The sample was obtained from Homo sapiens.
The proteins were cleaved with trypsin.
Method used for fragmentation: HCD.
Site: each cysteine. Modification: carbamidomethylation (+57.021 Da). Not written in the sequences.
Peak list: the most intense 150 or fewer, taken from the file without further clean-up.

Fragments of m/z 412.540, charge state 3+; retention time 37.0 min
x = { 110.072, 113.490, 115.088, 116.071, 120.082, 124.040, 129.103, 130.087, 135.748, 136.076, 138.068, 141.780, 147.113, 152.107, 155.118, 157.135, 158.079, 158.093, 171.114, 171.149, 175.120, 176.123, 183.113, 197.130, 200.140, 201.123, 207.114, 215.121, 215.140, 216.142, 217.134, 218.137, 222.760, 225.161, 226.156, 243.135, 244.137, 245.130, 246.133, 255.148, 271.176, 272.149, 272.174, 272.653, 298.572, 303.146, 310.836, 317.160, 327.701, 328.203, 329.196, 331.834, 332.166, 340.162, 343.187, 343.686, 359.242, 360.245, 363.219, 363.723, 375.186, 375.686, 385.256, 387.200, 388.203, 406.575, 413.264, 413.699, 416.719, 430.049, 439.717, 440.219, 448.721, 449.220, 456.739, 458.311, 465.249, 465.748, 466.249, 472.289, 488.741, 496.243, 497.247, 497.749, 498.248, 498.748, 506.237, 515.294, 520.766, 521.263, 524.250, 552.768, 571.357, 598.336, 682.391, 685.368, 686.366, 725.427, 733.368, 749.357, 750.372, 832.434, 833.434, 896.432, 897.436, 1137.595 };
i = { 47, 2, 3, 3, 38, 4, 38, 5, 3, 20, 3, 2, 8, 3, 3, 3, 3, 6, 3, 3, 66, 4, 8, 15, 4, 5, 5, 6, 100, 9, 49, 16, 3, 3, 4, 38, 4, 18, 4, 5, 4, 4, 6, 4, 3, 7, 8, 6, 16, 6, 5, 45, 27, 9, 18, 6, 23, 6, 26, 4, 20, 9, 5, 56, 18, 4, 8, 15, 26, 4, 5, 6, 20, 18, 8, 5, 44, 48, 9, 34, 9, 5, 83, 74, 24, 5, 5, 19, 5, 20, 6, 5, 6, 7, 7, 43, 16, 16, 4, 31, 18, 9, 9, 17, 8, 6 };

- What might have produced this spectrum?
  LEPFSM[+15.9949]KPDR (90%)

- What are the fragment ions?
  m/z 120.082: imm. F
m/z 158.093: y_1-NH3
m/z 175.120: y_1
m/z 176.123: y_1 iso1
m/z 215.140: a_2
m/z 216.142: a_2 iso1
m/z 243.135: b_2
m/z 244.137: b_2 iso1
m/z 331.834: y_8+++
m/z 332.166: y_8+++ iso1
m/z 343.187: y_6-CH4SO++
m/z 343.686: y_6-CH4SO++ iso1
m/z 375.186: y_6++
m/z 375.686: y_6++ iso1
m/z 387.200: y_3
m/z 388.203: y_3 iso1
m/z 416.719: y_7-CH4SO++
m/z 439.717: y_7-H2O++
m/z 448.721: y_7++
m/z 449.220: y_7++ iso1
m/z 465.249: y_8-CH4SO++
m/z 465.748: y_8-CH4SO++ iso1
m/z 466.249: y_8-CH4SO++ iso2
m/z 497.247: y_8++
m/z 497.749: y_8++ iso1
m/z 498.248: y_8++ iso2
m/z 498.748: y_8++ iso3
m/z 515.294: y_4
m/z 552.768: y_9-H2O++
m/z 598.336: y_5-CH4SO
m/z 685.368: y_6-CH4SO
m/z 686.366: y_6-CH4SO iso1
m/z 749.357: y_6
m/z 832.434: y_7-CH4SO
m/z 833.434: y_7-CH4SO iso1
m/z 896.432: y_7
m/z 897.436: y_7 iso1